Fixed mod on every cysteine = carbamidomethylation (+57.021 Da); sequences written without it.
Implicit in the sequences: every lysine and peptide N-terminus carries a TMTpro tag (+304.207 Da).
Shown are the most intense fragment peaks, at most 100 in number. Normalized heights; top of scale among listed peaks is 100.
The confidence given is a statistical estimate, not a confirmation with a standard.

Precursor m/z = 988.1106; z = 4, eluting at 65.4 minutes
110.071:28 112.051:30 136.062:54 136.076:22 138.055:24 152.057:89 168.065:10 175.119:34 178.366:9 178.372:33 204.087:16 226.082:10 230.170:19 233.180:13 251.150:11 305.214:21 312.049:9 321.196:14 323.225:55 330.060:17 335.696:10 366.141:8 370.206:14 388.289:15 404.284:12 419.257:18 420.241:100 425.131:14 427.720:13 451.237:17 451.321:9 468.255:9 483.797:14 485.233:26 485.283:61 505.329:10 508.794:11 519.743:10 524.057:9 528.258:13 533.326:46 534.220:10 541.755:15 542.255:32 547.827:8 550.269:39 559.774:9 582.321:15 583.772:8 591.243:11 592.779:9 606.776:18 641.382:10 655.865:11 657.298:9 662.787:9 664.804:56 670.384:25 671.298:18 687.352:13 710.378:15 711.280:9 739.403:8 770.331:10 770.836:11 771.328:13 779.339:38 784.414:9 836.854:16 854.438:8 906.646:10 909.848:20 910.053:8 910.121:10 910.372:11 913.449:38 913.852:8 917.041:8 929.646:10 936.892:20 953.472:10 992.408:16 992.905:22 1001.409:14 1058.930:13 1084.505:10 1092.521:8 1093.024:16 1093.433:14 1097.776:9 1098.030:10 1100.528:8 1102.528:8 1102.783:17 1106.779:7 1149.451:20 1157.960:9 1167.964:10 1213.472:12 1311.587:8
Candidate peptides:
  DLHS(ph)DDNEEES(ph)DEAEDNDNDS(ph)EMERPVNR - 99%
Mods: phosphorylation on S4, phosphorylation on S11 and phosphorylation on S21 | Elemental formula: C138[13C]7H225N42[15N]2O77P3S | Calculated monoisotopic mass: 3948.4152 Da | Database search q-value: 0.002
Ion assignments: imm(H) (110.07) | y1 (175.12) | LH internal (251.15) | cleaved tag (305.21) | y5^2 (321.20) | b3^2 (335.70) | b4-98^2 (370.21) | b1 (420.24) | b5-98^2 (427.72) | y7^2 (451.24) | y4-17 (468.26) | b6-98^2 (485.23) | y4 (485.28) | a2 (505.33) | b2 (533.33) | b6^2 (534.22) | b7-98^2 (542.26) | y9-98^2 (550.27) | b7^2 (591.24) | b8-98^2 (606.78) | y5 (641.38) | y11-98^2 (664.80) | b3 (670.38) | b9-98^2 (671.30) | b9-18^2 (711.28) | b4-98 (739.40) | y13-98^2 (779.34) | y14-98^2 (836.85) | b5-98 (854.44) | y16-98^2 (936.89) | y17-98^2 (1001.41) | y18-98^2 (1058.93)

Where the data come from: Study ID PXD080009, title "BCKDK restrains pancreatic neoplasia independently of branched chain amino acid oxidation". Species of origin: Mus musculus. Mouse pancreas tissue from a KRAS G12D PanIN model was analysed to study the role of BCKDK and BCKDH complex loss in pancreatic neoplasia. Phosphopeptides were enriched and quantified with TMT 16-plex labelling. The sample was digested using trypsin. These are HCD spectra acquired on Orbitrap Fusion Lumos.